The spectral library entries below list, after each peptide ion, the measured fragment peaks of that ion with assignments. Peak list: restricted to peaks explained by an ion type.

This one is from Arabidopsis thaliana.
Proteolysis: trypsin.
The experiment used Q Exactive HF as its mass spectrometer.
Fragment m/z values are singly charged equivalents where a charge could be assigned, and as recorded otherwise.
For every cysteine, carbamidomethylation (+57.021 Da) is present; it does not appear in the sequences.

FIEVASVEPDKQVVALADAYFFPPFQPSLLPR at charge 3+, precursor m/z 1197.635
1151.656; 1.000 = y10 | 1298.724; 0.227 = y11 | 1612.857; 0.153 = b15 | 1445.792; 0.149 = y12 | 1541.818; 0.118 = b14 |
1442.751; 0.082 = b13 | 1608.856; 0.080 = y13 | 1054.602; 0.078 = y9 | 1725.939; 0.078 = b16 | 682.424; 0.077 = y6 |
1912.006; 0.077 = b18 | 272.171; 0.044 = y2 | 1343.682; 0.041 = b12 | 470.241; 0.038 = PPFQ internal | 1983.040; 0.036 = b19 |
2440.243; 0.034 = b22 | 1796.977; 0.030 = b17 | 728.395; 0.027 = b7-H2O | 371.192; 0.025 = ALAD internal | 875.453; 0.023 = b8 |
667.377; 0.022 = PDKQVV internal | 385.255; 0.022 = y3 | 1414.742; 0.021 = y25-NH3 2+ | 1679.889; 0.019 = y14 | 390.202; 0.019 = b3 |
2146.112; 0.018 = b20 | 810.486; 0.017 = y7 | 560.309; 0.016 = b5 | 1134.632; 0.016 = y10-NH3 | 489.270; 0.015 = b4 |
1794.927; 0.014 = y15 | 857.439; 0.013 = b8-H2O | 2293.173; 0.011 = b21 | 300.155; 0.010 = EVA internal | 746.403; 0.010 = b7
How sure: 99%

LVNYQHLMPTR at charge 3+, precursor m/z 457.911
185.165; 1.000 = a2 | 1159.568; 0.811 = y9 | 754.402; 0.783 = y6 | 617.343; 0.415 = y5 | 373.219; 0.410 = y3 |
504.259; 0.378 = y4 | 1258.637; 0.364 = y10 | 1142.543; 0.244 = y9-NH3 | 1045.520; 0.221 = y8 | 213.160; 0.209 = b2 |
136.076; 0.204 = immonium Y | 250.118; 0.202 = NY-CO internal | 882.461; 0.180 = y7 | 175.119; 0.177 = y1 | 865.438; 0.164 = y7-NH3 |
110.072; 0.149 = immonium H | 432.731; 0.096 = y7-H2O 2+ | 543.231; 0.086 = NYQH internal | 278.113; 0.084 = NY internal | 101.071; 0.081 = immonium Q |
214.119; 0.073 = VN internal | 406.171; 0.064 = NYQ internal | 186.124; 0.040 = VN-CO internal | 356.191; 0.023 = y3-NH3 | 251.150; 0.023 = HL internal |
327.202; 0.021 = b3
How sure: 99%